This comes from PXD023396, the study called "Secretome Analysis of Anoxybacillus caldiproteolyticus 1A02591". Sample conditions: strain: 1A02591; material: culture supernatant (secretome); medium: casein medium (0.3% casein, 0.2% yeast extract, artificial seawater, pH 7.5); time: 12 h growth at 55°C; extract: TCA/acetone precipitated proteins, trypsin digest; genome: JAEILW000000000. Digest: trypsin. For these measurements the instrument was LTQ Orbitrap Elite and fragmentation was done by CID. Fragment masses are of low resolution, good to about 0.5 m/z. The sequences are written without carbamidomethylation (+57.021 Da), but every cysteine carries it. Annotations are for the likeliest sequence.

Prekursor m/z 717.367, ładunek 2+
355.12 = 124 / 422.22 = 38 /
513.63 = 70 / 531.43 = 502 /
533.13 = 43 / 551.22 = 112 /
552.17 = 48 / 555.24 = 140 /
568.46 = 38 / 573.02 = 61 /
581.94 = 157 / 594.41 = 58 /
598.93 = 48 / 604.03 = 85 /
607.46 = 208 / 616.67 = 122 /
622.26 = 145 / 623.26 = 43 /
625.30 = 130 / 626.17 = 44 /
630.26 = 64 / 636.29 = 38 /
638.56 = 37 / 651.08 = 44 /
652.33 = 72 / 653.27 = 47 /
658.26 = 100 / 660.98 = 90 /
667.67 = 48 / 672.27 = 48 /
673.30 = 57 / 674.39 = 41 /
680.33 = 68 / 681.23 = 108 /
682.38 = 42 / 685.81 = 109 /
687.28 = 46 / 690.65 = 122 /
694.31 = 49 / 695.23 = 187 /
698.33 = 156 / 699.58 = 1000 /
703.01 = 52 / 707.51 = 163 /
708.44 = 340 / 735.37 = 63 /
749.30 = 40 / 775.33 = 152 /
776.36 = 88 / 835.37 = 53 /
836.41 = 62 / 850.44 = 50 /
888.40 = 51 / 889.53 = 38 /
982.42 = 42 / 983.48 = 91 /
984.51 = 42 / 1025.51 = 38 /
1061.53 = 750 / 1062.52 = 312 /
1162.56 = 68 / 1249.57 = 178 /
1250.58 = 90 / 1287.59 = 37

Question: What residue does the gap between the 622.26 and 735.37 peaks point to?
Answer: The difference is 113.11, which corresponds to leucine or isoleucine (L/I), residue mass 113.08.

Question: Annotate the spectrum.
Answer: 422.22 = y3, 551.22 = y4, 622.26 = y5, 735.37 = y6, 850.44 = y7, 1061.53 = y9, 531.43 = y9(2+), 1162.56 = y10, 581.94 = y10(2+), 1249.57 = y11, 625.30 = y11(2+), 660.98 = y12(2+), 1287.59 = b12, 355.12 = b4-H2O, 681.23 = b7-H2O, 708.44 = p-H2O(2+), 552.17 = y4 M+1, 623.26 = y5 M+1, 1062.52 = y9 M+1, 1250.58 = y11 M+1

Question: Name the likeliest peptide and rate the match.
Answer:
  IASTPNDLAEQFK (confidence 99%)

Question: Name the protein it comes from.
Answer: YvbH-like oligomerisation region (HNR31_000027, A0A7V9Z3E9), residues 160 to 172.

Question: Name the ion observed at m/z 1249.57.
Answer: Assignment for m/z 1249.57: y11, i.e. the last 11 residues (STPNDLAEQFK), charge 1+.

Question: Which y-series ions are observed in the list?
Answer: y3, y4, y5, y6, y7, y9, y10, y11 and y12.